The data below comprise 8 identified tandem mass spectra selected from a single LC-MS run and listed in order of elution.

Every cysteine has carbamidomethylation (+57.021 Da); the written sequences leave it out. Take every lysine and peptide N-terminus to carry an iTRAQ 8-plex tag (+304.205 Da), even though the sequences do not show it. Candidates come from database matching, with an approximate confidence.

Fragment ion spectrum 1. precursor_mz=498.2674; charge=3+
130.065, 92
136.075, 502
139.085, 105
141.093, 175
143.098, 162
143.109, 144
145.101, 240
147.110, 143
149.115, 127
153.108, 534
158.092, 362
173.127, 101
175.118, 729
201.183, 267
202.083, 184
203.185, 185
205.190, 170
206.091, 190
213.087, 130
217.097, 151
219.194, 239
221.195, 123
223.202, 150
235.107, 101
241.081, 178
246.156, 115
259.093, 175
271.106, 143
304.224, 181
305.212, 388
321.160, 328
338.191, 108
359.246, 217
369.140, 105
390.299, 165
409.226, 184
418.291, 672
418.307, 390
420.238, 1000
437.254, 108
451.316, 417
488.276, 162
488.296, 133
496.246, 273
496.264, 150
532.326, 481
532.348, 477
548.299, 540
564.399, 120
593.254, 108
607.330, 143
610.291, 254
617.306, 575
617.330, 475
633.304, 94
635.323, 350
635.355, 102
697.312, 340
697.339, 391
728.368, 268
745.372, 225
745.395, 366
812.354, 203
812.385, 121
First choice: DQSLQEELAR
Confidence: 0.99
Other contenders: none found
Modifications: only the fixed ones; Calculated monoisotopic mass: 1491.7836 Da; Neutral mass: 1491.780 Da; Order not shown by the fragments: none
Peak identities: 420.238 [b1], 175.118 [y1], 548.299 [b2], 617.330 [y5], 305.212 [whole tag], 745.395 [y6], 158.092 [y1-NH3], 635.323 [b3], 728.368 [y6-NH3], 359.246 [y3], 488.276 [y4], 607.330 [a3], 246.156 [y2]

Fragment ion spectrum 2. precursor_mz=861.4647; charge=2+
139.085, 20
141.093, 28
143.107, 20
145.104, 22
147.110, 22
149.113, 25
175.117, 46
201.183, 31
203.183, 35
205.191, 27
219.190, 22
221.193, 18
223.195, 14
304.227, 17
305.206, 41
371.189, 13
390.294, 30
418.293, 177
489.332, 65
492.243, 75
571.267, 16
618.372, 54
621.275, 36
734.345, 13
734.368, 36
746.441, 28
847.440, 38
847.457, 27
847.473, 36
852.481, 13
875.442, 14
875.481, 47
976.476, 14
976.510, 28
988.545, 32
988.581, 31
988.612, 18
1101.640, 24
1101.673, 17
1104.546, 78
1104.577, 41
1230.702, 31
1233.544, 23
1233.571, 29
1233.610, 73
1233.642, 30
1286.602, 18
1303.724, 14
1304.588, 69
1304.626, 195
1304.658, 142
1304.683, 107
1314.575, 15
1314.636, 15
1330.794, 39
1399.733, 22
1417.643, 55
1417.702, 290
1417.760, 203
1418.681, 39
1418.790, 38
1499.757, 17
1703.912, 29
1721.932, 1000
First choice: LAEQELIETSER
Confidence: 0.99
Other contenders: none found
Modifications: only the fixed ones; Calculated monoisotopic mass: 1720.9150 Da; Neutral mass: 1720.915 Da; Order not shown by the fragments: T9-S10
Peak identities: 1304.626 [y11], 418.293 [b1], 1104.546 [y9], 492.243 [y4], 1233.610 [y10], 489.332 [b2], 618.372 [b3], 875.481 [b5], 175.117 [y1], 1418.790 [b10], 621.275 [y5], 734.368 [y6], 988.545 [b6], 1230.702 [b8], 746.441 [b4], 976.510 [y8], 847.457 [y7], 1101.640 [b7], 1286.602 [y11-H2O], 371.189 [int(QEL)]

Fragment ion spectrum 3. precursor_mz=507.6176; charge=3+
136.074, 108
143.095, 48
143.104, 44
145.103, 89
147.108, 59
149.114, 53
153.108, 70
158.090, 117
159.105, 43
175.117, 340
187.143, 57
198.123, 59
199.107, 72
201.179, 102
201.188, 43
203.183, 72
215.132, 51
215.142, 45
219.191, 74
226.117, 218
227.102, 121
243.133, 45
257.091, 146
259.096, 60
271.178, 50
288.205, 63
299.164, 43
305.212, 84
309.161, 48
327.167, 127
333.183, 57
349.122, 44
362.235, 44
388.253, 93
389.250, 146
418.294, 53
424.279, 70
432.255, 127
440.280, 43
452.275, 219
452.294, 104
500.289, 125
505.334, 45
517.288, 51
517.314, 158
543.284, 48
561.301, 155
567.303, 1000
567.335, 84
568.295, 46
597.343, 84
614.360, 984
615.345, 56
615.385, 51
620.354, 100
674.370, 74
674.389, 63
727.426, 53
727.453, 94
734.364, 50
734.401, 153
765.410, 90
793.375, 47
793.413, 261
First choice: TVDNLLEVSAR
Confidence: 0.90
Other contenders: none found
Modifications: only the fixed ones; Calculated monoisotopic mass: 1519.8513 Da; Neutral mass: 1519.831 Da; Order not shown by the fragments: T1-V2, S9-A10
Peak identities: 175.117 [y1], 561.301 [y5], 734.401 [b4], 432.255 [y4], 158.090 [y1-NH3], 620.354 [b3], 305.212 [whole tag], 674.389 [y6], 333.183 [y3], 543.284 [y5-H2O], 505.334 [b2]

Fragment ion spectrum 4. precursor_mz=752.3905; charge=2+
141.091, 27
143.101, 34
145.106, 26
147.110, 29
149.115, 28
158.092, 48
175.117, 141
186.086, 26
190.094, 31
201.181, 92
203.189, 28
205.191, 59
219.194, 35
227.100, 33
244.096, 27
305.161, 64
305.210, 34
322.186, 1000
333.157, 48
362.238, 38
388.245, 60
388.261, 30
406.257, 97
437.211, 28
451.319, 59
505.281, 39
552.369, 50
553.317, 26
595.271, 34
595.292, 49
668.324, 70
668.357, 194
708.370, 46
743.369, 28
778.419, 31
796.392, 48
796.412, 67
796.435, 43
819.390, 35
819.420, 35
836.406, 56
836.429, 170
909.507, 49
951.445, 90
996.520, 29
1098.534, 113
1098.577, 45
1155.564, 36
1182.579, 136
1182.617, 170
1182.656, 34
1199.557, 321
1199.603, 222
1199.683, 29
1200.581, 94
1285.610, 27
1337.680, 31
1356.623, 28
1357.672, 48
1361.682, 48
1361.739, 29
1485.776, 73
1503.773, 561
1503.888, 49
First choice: TFDQISADFR
Confidence: 0.99
Other contenders: none found
Modifications: only the fixed ones; Calculated monoisotopic mass: 1502.7672 Da; Neutral mass: 1502.766 Da; Order not shown by the fragments: none
Peak identities: 322.186 [y2], 1503.773 [precursor], 668.357 [b3], 836.429 [y7], 175.117 [y1], 1182.579 [b8], 1098.534 [y9], 406.257 [b1], 951.445 [y8], 796.412 [b4], 305.161 [y2-NH3], 909.507 [b5], 595.292 [y5], 158.092 [y1-NH3], 708.370 [y6], 819.390 [y7-NH3], 305.210 [whole tag], 996.520 [b6], 437.211 [y3]

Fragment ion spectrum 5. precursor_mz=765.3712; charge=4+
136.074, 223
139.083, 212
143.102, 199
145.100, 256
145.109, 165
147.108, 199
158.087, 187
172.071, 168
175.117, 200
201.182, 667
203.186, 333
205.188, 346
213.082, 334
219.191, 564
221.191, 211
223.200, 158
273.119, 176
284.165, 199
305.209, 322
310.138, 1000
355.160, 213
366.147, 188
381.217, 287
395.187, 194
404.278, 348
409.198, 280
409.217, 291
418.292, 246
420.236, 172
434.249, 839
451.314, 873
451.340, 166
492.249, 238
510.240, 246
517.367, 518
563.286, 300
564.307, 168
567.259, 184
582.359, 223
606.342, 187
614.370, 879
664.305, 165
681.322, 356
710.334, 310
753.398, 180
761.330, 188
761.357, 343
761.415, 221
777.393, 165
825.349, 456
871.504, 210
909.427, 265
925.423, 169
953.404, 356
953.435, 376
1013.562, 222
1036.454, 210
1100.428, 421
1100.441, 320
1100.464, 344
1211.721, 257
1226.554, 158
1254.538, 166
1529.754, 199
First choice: EEM[Oxidation]DQM[Oxidation]FAAFPPDVTGNLDYK
Confidence: 0.90
Other contenders: none found
Modifications: oxidation on M3 and oxidation on M6; Calculated monoisotopic mass: 3057.4561 Da; Neutral mass: 3057.456 Da; Order not shown by the fragments: F7-T15, G16-D19
Peak identities: 310.138 [int(PPD)], 614.370 [y2], 451.314 [y1], 434.249 [b1], 825.349 [b4], 953.404 [b5], 1100.464 [b6], 761.357 [b4-CH4SO], 305.209 [whole tag], 710.334 [b3], 563.286 [b2], 136.074 [Imm-Y], 1013.562 [y6], 753.398 [y11-NH3^2+]

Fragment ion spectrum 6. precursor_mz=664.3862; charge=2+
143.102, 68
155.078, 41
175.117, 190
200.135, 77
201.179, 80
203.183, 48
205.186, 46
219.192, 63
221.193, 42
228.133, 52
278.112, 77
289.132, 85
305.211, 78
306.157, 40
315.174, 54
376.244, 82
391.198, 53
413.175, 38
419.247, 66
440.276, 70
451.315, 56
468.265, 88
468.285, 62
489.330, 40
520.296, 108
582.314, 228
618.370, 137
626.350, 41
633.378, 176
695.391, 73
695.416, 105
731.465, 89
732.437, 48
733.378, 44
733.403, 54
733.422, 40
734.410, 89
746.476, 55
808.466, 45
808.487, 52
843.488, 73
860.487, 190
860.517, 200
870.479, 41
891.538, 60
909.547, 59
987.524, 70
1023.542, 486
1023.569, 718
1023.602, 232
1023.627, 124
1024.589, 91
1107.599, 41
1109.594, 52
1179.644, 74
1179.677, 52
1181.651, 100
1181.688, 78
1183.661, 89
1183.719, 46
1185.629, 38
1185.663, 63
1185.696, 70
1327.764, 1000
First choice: YNILTLMR
Confidence: 0.99
Other contenders: none found
Modifications: only the fixed ones; Calculated monoisotopic mass: 1326.7636 Da; Neutral mass: 1326.758 Da; Order not shown by the fragments: none
Peak identities: 582.314 [b2], 860.517 [y7], 175.117 [y1], 633.378 [y5], 520.296 [y4], 289.132 [y2-NH3], 305.211 [whole tag], 843.488 [y7-NH3], 695.391 [b3], 440.276 [a1], 419.247 [y3], 468.285 [b1], 891.538 [b5-H2O], 909.547 [b5], 808.487 [b4], 306.157 [y2]

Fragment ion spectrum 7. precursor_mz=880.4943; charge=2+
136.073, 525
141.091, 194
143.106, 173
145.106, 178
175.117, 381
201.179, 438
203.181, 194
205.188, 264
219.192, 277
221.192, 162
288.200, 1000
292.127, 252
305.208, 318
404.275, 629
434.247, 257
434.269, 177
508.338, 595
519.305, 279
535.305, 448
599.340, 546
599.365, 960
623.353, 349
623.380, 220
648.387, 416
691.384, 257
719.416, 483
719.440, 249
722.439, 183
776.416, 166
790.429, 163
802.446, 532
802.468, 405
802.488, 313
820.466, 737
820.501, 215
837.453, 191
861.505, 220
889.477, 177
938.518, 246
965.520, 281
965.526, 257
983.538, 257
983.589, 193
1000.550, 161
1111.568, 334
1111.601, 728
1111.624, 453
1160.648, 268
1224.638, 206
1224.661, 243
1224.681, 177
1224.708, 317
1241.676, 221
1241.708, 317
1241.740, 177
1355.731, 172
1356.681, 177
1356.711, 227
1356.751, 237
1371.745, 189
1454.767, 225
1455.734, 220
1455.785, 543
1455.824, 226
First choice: VDQEIVNIIQER
Confidence: 0.90
Other contenders: none found
Modifications: only the fixed ones; Calculated monoisotopic mass: 1758.9783 Da; Neutral mass: 1758.974 Da; Order not shown by the fragments: Q3-E4, V6-E11
Peak identities: 404.275 [b1], 175.117 [y1], 305.208 [whole tag], 519.305 [b2], 1224.661 [y10-NH3], 1356.711 [y11], 1241.676 [y10], 889.477 [b5], 776.416 [b4]

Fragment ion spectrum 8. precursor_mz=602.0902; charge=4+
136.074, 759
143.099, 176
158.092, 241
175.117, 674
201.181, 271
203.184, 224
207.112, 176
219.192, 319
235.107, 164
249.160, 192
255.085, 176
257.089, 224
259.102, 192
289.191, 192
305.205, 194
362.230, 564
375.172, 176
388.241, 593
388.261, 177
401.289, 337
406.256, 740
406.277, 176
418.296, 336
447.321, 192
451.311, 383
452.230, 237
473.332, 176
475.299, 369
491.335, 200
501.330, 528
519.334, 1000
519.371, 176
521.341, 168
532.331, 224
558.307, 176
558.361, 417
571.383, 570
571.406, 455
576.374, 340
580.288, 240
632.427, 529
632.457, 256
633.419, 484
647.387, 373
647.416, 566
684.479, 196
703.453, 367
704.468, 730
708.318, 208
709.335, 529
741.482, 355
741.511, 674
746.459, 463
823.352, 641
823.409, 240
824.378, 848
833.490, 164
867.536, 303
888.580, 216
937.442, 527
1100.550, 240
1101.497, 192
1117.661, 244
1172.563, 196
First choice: GLTAVSNNAGVDNFGLGLLLR
Confidence: 0.99
Other contenders: none found
Modifications: only the fixed ones; Calculated monoisotopic mass: 2404.3381 Da; Neutral mass: 2404.332 Da; Order not shown by the fragments: L2-T3, N7-N13, G17-L18
Peak identities: 175.117 [y1], 741.511 [y7], 571.383 [y5], 647.416 [b4], 362.230 [b1], 746.459 [b5], 558.361 [b3-H2O], 576.374 [b3], 401.289 [y3], 158.092 [y1-NH3], 888.580 [y8], 684.479 [y6], 447.321 [a2], 833.490 [b6]

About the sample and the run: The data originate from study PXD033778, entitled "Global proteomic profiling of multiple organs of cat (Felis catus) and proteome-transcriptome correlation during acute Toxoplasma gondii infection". Sample: Felis catus. Protein digestion was performed with trypsin. Analysis was carried out on TripleTOF 5600.